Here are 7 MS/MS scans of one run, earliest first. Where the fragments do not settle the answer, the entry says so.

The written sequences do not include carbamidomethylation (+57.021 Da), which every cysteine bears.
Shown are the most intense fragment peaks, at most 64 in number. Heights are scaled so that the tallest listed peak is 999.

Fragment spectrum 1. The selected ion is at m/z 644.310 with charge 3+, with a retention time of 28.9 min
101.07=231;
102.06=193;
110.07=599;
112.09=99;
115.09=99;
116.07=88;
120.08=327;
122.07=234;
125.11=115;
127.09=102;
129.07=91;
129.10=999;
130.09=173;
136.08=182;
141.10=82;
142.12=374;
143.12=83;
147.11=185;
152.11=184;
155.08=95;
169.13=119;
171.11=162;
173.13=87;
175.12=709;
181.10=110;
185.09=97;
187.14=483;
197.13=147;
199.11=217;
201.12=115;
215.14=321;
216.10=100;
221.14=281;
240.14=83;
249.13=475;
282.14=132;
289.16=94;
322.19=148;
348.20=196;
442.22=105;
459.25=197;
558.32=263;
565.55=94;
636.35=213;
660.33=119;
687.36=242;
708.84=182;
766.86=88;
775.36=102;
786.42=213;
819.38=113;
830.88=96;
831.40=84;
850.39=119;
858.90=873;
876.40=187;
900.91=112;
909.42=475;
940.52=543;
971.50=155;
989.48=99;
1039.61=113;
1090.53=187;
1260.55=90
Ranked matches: {"LTGGADRCEGQVEVHFR": 0.99}
Formula: C80H127N27O27S | Residues whose order the peaks leave open: G3-D6, R7-E9, G10-Q11
Peak annotations:
| m/z | ion |
|---|---|
| 101.07 | imm. Q |
| 102.06 | imm. E |
| 110.07 | imm. H |
| 112.09 | imm. R-NH3 |
| 120.08 | imm. F |
| 129.07 | int GA |
| 175.12 | y1 |
| 187.14 | a2 |
| 197.13 | b2-H2O |
| 215.14 | b2 |
| 216.10 | int TGG |
| 322.19 | y2 |
| 442.22 | y3-NH3 |
| 459.25 | y3 |
| 558.32 | y4 |
| 687.36 | y5 |
| 708.84 | y11++ |
| 786.42 | y6 |
| 850.39 | y15-NH3++ |
| 858.90 | y15++ |
| 900.91 | y16-NH3++ |
| 909.42 | y16++ |
| 971.50 | y8 |

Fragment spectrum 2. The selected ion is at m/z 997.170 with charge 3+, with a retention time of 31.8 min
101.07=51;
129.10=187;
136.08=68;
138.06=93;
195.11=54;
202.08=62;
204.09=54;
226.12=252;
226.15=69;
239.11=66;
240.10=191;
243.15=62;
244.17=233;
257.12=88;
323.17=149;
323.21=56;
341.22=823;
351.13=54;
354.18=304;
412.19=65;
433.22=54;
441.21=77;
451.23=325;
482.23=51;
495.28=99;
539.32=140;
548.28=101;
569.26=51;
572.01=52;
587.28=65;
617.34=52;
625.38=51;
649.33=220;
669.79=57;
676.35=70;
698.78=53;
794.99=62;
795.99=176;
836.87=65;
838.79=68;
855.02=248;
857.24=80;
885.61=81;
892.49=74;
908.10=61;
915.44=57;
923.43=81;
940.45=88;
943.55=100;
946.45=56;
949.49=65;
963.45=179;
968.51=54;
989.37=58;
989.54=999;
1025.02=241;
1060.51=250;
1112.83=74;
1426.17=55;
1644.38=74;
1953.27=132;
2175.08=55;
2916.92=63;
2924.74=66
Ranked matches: {"GSGVAQSPQQPPPQQQQQQPPQQPTPPK at M+1": 0.90}
Formula: C128H202N40O43 | Residues whose order the peaks leave open: G1-G3, V4-S7, P8-Q10, P11-Q19, P21-Q23, P24-T25, P27-K28
Peak annotations:
| m/z | ion |
|---|---|
| 101.07 | imm. Q |
| 129.10 | y1-H2O |
| 195.11 | int PP |
| 202.08 | b3 |
| 226.12 | int PQ |
| 226.15 | y2-H2O |
| 244.17 | y2 |
| 257.12 | int QQ |
| 323.17 | int QPP |
| 323.21 | y3-H2O |
| 341.22 | y3 |
| 354.18 | b5-H2O |
| 441.21 | int QSPQ |
| 451.23 | int PQQP |
| 495.28 | y9++ |
| 539.32 | y5 |
| 548.28 | int PQQPP |
| 569.26 | b7-H2O |
| 587.28 | b7 |
| 649.33 | int PPQQPT |
| 676.35 | int PPPQQQ |
| 892.49 | y8 |
| 940.45 | b10 |
| 989.54 | y9 |

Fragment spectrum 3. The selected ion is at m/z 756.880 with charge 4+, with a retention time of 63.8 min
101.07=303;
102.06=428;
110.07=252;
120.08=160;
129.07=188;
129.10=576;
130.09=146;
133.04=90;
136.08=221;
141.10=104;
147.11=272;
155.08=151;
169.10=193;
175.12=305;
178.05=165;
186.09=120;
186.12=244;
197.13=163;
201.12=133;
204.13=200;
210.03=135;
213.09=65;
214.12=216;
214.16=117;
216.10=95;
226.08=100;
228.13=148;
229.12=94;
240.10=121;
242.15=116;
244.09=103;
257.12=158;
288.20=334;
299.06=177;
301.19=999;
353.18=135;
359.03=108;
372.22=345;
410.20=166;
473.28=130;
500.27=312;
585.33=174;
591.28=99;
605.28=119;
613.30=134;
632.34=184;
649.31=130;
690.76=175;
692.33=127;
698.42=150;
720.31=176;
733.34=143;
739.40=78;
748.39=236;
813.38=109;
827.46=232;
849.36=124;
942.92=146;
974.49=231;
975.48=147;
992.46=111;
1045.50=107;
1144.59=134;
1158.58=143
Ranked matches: {"KNHKEEMSQLTGQNSGDVNVEINVAPGK at M+1": 0.90}
Formula: C125H207N39O46S | Residues whose order the peaks leave open: K1-L10, T11-G12, Q13-N14, S15-D17, N19-V20, N23-V24
Peak annotations:
| m/z | ion |
|---|---|
| 101.07 | imm. Q |
| 102.06 | imm. E |
| 110.07 | imm. H |
| 129.10 | y1-H2O |
| 130.09 | y1-NH3 |
| 147.11 | y1 |
| 186.12 | y2-H2O |
| 204.13 | y2 |
| 301.19 | y3 |
| 372.22 | y4 |
| 585.33 | y6 |
| 613.30 | b10++ |
| 692.33 | b12++ |
| 698.42 | y7 |
| 813.38 | b14++ |
| 827.46 | y8 |
| 942.92 | b17++ |
| 992.46 | b18++ |

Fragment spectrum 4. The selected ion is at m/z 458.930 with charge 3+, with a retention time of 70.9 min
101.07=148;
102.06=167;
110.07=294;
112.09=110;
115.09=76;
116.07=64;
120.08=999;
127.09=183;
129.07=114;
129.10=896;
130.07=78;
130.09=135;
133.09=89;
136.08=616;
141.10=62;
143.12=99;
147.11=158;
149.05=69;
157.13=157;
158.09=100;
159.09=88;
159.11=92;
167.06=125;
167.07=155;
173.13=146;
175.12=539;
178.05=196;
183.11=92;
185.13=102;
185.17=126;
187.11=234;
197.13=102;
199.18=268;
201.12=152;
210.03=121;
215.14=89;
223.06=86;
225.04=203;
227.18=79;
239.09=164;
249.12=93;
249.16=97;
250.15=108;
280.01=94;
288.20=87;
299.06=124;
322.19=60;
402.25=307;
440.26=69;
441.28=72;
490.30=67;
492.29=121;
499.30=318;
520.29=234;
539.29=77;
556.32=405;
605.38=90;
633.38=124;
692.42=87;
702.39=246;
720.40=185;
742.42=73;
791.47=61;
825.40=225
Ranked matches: {"RYTVLSVGPGGLR": 0.90}
Formula: C61H103N19O17 | Residues whose order the peaks leave open: R1-V4
Peak annotations:
| m/z | ion |
|---|---|
| 112.09 | imm. R-NH3 |
| 136.08 | imm. Y |
| 158.09 | y1-NH3 |
| 175.12 | y1 |
| 250.15 | y5++ |
| 288.20 | y2 |
| 402.25 | y4 |
| 492.29 | a4 |
| 499.30 | y5 |
| 520.29 | b4 |
| 539.29 | y6-NH3 |
| 556.32 | y6 |
| 605.38 | a5 |
| 633.38 | b5 |
| 702.39 | b6-H2O |
| 720.40 | b6 |
| 742.42 | y8 |

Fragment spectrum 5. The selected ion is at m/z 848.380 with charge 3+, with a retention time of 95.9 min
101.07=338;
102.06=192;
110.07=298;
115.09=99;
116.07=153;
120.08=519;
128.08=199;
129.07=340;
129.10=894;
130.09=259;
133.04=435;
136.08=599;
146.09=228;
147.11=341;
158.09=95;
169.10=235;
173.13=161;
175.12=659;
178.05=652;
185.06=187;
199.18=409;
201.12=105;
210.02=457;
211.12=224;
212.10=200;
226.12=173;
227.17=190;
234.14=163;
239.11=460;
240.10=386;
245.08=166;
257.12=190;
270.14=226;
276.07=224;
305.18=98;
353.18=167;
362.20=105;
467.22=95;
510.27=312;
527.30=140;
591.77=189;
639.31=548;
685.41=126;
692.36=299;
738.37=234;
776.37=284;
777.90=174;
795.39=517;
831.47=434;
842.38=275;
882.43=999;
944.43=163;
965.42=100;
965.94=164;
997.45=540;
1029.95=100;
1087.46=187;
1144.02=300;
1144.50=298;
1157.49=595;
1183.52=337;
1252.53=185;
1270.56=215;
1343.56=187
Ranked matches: {"QQIDELRDSDSVCDSGVETSFR": 0.99}
Formula: C102H163N31O43S | Residues whose order the peaks leave open: L6-V12, T19-F21
Peak annotations:
| m/z | ion |
|---|---|
| 101.07 | a1 |
| 102.06 | imm. E |
| 120.08 | imm. F |
| 133.04 | imm. C(cam) |
| 158.09 | y1-NH3 |
| 175.12 | y1 |
| 239.11 | b2-H2O |
| 240.10 | b2-NH3 |
| 245.08 | int DE |
| 257.12 | b2 |
| 276.07 | int CD |
| 353.18 | b3-NH3 |
| 467.22 | b4-H2O |
| 510.27 | y4 |
| 591.77 | b10-H2O++ |
| 639.31 | y5 |
| 738.37 | y6 |
| 795.39 | y7 |
| 842.38 | precursor-H2O+++ |
| 882.43 | y8 |
| 965.42 | y17++ |
| 997.45 | y9 |
| 1029.95 | y18++ |
| 1087.46 | y19++ |
| 1144.02 | y20++ |
| 1157.49 | y10 |
| 1183.52 | b10-NH3 |
| 1270.56 | b11-NH3 |

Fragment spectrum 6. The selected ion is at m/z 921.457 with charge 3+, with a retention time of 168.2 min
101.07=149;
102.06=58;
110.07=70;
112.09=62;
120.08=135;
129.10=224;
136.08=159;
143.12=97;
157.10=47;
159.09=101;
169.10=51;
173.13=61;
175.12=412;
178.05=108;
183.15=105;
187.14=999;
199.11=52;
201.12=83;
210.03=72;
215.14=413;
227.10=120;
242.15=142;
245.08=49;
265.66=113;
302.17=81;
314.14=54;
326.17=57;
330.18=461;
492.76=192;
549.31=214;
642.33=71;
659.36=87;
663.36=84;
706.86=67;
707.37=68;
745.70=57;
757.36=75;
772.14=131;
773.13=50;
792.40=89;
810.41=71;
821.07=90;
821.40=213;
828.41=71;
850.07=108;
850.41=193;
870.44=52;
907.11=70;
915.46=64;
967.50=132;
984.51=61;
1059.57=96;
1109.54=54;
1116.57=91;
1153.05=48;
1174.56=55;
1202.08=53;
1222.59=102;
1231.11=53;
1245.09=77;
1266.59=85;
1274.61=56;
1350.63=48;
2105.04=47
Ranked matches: {"TLSPEFNERFEWELPLDEAQRR": 0.90}
Formula: C123H184N34O39 | Residues whose order the peaks leave open: T1-L2, P4-E11, W12-E13, P15-D17, A19-R21
Peak annotations:
| m/z | ion |
|---|---|
| 101.07 | imm. Q |
| 102.06 | imm. E |
| 112.09 | imm. R-NH3 |
| 120.08 | imm. F |
| 159.09 | imm. W |
| 173.13 | int LS-CO |
| 175.12 | y1 |
| 187.14 | a2 |
| 199.11 | int PE-CO |
| 201.12 | int LS |
| 215.14 | b2 |
| 227.10 | int PE |
| 245.08 | int DE |
| 265.66 | y4++ |
| 302.17 | b3 |
| 326.17 | int PLD |
| 330.18 | y5++ |
| 492.76 | y8++ |
| 549.31 | y9++ |
| 642.33 | y5-NH3 |
| 659.36 | y5 |
| 706.86 | y11++ |
| 707.37 | y11++ iso1 |
| 757.36 | y6-NH3 |
| 821.07 | y19+++ |
| 821.40 | y19+++ iso1 |
| 850.07 | y20+++ |
| 850.41 | y20+++ iso1 |
| 870.44 | y7-NH3 |
| 915.46 | precursor-H2O+++ |
| 967.50 | y8-NH3 |
| 984.51 | y8 |
| 1109.54 | y17-NH3++ |
| 1222.59 | y19-NH3++ |
| 1231.11 | y19++ |
| 1274.61 | y20++ |
| 1350.63 | b11 |

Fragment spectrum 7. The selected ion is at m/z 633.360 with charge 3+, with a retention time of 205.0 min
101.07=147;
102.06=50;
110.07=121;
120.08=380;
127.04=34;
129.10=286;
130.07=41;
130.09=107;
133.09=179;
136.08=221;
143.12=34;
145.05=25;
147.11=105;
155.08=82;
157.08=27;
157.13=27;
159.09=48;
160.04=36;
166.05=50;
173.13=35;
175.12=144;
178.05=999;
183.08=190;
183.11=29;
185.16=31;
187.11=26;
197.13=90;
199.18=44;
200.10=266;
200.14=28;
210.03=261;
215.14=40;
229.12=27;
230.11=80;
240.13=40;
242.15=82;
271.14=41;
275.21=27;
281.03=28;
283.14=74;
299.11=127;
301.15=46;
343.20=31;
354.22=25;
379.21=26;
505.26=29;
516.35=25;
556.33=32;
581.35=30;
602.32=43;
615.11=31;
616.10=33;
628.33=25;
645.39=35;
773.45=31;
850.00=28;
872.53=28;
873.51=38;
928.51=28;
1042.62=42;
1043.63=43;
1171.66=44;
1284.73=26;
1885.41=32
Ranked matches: {"AQATQ[Deamidated]LLEGLVQELQKK": 0.80, "AQATQLLEGLVQELQKK at M+1": 0.20}
Deamidation and a 13C precursor both add about 1 Da.
Peak annotations (top candidate):
| m/z | ion |
|---|---|
| 101.07 | imm. Q |
| 102.06 | imm. E |
| 129.10 | y1-H2O |
| 130.09 | y1-NH3 |
| 147.11 | y1 |
| 183.08 | b2-NH3 |
| 200.10 | b2 |
| 271.14 | b3 |
| 275.21 | y2 |
| 516.35 | y4 |
| 645.39 | y5 |
| 773.45 | y6 |
| 850.00 | y15++ |
| 872.53 | y7 |
| 1042.62 | y9 |
| 1043.63 | y9 iso1 |
| 1171.66 | y10 |
| 1284.73 | y11 |

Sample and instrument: The sample comes from Homo sapiens. Sample conditions: material: peripheral blood mononuclear cells; treatment: inflammatory stimulation; extract: cytoplasmic protein fraction; method: Q Exactive, shotgun LC-MS/MS. Enzyme: trypsin. Fragmentation technique: HCD.